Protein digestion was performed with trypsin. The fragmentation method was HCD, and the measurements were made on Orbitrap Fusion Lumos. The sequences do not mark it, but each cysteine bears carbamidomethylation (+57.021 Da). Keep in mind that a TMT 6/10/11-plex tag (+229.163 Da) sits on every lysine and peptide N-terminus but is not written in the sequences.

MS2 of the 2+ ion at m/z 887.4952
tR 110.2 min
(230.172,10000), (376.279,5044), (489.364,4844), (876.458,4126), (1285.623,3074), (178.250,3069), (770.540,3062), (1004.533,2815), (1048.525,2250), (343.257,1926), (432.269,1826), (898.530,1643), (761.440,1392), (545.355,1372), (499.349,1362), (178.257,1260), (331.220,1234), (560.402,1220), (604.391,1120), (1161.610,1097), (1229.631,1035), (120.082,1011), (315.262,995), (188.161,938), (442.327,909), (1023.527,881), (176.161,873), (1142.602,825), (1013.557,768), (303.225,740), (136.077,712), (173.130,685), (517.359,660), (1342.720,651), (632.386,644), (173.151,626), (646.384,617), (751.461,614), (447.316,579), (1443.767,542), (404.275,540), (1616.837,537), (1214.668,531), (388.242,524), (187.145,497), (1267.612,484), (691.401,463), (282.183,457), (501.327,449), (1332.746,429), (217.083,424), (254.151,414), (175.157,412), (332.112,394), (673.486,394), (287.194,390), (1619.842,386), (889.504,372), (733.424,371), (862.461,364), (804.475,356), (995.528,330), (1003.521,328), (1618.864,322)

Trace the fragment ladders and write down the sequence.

The precursor ion (m/z 887.4952, charge 2+) has a neutral mass of 1772.976 Da.

y ions read from the C-terminal end; the starting point is water plus a proton (19.018):
y1 376.279: +357.261 = K(+229.16)
y2 489.364: +113.085 = L/I
y3 604.391: +115.027 = D
y4 751.461: +147.070 = F
y5 898.530: +147.069 = F
y6 1013.557: +115.027 = D
y7 1142.602: +129.045 = E
y8 1229.631: +87.029 = S
y9 1342.720: +113.089 = L/I
y10 1443.767: +101.047 = T
What is left from the last y ion to MH+: 330.22 = T with the terminal +229.16

Series: b; read from: N-terminus; start: a proton (1.007):
b1 331.220: +330.213 = T with the terminal +229.16
b2 432.269: +101.049 = T
b3 545.355: +113.086 = L/I
b4 632.386: +87.031 = S
b6 876.458: +244.072 = a gap that may be D + E, or M(+15.99) + P (this step gives no order)
b7 1023.527: +147.069 = F
b9 1285.623: +262.096 = a gap that may be D + F, or M + M (this step gives no order)
The gap from the last b ion to the whole peptide (MH+, less water) is 470.35, which corresponds to a gap that may be K(+229.16) + L/I (this step gives no order)

Peptide matched to the spectrum: TTLSEDFFDLK, computed mass 1772.960 Da. These steps cannot tell L from I.

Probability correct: 0.99
Ions assigned:
376.28 → y1
489.36 → y2
604.39 → y3
751.46 → y4
898.53 → y5
1013.56 → y6
1142.60 → y7
1229.63 → y8
1342.72 → y9
1443.77 → y10
331.22 → b1
432.27 → b2
545.36 → b3
632.39 → b4
876.46 → b6
1023.53 → b7
1285.62 → b9
1267.61 → b9-H2O
303.23 → a1
404.28 → a2
517.36 → a3
995.53 → a7
217.08 → internal SE
332.11 → internal SED
120.08 → Imm-F
230.17 → whole tag